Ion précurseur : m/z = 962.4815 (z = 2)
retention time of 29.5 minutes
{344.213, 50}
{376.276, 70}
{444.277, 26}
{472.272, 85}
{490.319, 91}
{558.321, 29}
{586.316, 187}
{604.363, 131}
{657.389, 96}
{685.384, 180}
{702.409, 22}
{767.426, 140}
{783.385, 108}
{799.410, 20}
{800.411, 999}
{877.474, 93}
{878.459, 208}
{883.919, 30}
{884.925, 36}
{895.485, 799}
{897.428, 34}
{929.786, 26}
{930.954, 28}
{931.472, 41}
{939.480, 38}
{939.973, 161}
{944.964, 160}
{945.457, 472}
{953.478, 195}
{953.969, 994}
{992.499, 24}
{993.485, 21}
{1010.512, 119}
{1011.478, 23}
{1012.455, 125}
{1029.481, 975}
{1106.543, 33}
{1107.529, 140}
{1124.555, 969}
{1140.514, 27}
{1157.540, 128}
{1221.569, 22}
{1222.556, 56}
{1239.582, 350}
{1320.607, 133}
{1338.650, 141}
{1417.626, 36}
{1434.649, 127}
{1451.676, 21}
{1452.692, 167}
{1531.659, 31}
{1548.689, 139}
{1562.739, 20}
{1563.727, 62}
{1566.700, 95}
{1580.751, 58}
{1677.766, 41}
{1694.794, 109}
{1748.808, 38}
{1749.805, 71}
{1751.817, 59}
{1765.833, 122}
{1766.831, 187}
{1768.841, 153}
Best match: [TMT6plex]-NQNVDNDQYNNK[TMT6plex] - 99%
Modifications: a TMT 6/10/11-plex tag on the N-terminus and a TMT 6/10/11-plex tag on K12 | Theoretical neutral mass: 1922.9488 Da | Precursor mass error: -0.2 ppm | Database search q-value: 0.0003 | Protein: protein-serine/threonine phosphatase (PF3D7_1355700, Q8IDE5) | Location: 651-662 | Organism: Plasmodium falciparum | Observed mass: 1922.948 Da
Annotation: y1 = 376.276, y2 = 490.319, y3 = 604.363, y4 = 767.426, y5 = 895.485, y6 = 1010.512, y7 = 1124.555, y8 = 1239.582, y9 = 1338.650, y10 = 1452.692, y11 = 1580.751, b1 = 344.213, b2 = 472.272, b3 = 586.316, b4 = 685.384, b5 = 800.411, b7 = 1029.481, b8 = 1157.540, b9 = 1320.607, b10 = 1434.649, b11 = 1548.689, y5-17 = 878.459, y6-18 = 992.499, y6-17 = 993.485, y7-18 = 1106.543, y7-17 = 1107.529, y8-18 = 1221.569, y8-17 = 1222.556, y11-18 = 1562.739, y11-17 = 1563.727, b5-17 = 783.385, b6-17 = 897.428, b7-18 = 1011.478, b7-17 = 1012.455, b8-17 = 1140.514, b10-17 = 1417.626, b11-17 = 1531.659, a2 = 444.277, a3 = 558.321, a4 = 657.389, parent-18^2 = 953.478, parent-17^2 = 953.969

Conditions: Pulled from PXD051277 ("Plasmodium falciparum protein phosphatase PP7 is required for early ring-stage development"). organism=Plasmodium falciparum 3D7. Sample conditions: strain: 3D7 DiCre PP7-HA:loxP; material: schizonts (saponin-lysed parasite pellet); medium: RPMI 1640 with Albumax II in human erythrocytes; extract: SMOAC phosphopeptide enrichment, basic reversed-phase fractionation; tmt channels: vehicle (DMSO) vs rapamycin-induced PP7 disruption, 5 each; fraction: fraction 4. Digestion protease: trypsin. For these measurements the instrument was Orbitrap Eclipse and fragmentation was done by CID.